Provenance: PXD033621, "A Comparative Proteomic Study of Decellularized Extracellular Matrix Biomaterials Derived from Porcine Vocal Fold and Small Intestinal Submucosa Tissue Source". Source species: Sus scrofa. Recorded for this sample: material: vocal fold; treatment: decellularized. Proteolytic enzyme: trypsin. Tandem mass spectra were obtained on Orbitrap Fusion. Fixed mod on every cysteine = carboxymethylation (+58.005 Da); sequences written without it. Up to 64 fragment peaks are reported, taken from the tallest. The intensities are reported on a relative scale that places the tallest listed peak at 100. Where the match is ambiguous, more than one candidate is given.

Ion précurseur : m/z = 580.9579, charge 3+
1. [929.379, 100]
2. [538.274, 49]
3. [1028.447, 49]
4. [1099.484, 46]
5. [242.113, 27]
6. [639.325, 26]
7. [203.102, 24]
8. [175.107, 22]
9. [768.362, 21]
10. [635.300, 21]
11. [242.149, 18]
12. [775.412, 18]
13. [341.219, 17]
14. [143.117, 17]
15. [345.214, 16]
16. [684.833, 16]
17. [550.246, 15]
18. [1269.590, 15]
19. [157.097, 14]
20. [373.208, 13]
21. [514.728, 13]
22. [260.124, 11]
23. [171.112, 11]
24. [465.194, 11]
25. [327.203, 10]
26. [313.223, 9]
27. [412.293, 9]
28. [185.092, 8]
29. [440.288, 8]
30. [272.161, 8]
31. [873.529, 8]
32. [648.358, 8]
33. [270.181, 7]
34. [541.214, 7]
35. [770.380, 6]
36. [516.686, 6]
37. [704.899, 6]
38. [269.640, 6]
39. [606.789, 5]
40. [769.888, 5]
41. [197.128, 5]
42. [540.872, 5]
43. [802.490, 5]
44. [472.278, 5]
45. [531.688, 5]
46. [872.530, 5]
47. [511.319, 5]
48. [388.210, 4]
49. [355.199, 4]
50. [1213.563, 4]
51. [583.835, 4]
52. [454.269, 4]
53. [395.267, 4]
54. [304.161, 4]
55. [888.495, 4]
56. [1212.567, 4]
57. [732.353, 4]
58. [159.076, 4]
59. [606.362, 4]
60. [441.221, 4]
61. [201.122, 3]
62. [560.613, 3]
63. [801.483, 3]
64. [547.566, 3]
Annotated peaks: y7 (929.379) | y4 (538.274) | y8 (1028.447) | y9 (1099.484) | b3-H2O (242.113) | y5 (639.325) | b2 (203.102) | a2 (175.107) | y6 (768.362) | y11²⁺ (635.300) | GLA internal (242.149) | VGLA internal (341.219) | GL-CO internal (143.117) | a4 (345.214) | y12²⁺ (684.833) | y9²⁺ (550.246) | y11 (1269.590) | VG internal (157.097) | b4 (373.208) | y8²⁺ (514.728) | b3 (260.124) | GL internal (171.112) | y7²⁺ (465.194) | GLVG internal (327.203) | b2-H2O (185.092) | TGL internal (272.161) | GLV internal (270.181) | y4²⁺ (269.640) | y10²⁺ (606.789) | y14²⁺ (769.888) | b5 (472.278) | b4-H2O (355.199) | y10+i (1213.563) | b5-H2O (454.269) | y2 (304.161) | y10 (1212.567) | TG internal (159.076) | y3 (441.221)
Top candidate: TTGLVGLAVCETPHER
Probability correct: 99%
PTMs: only the fixed ones | Formula: C73H121N21O26S | Theoretical neutral mass: 1739.8512 Da | Precursor mass error: +0.4 ppm | Intensity explained: 81% | Backbone bonds with an ion: 13 of 15 | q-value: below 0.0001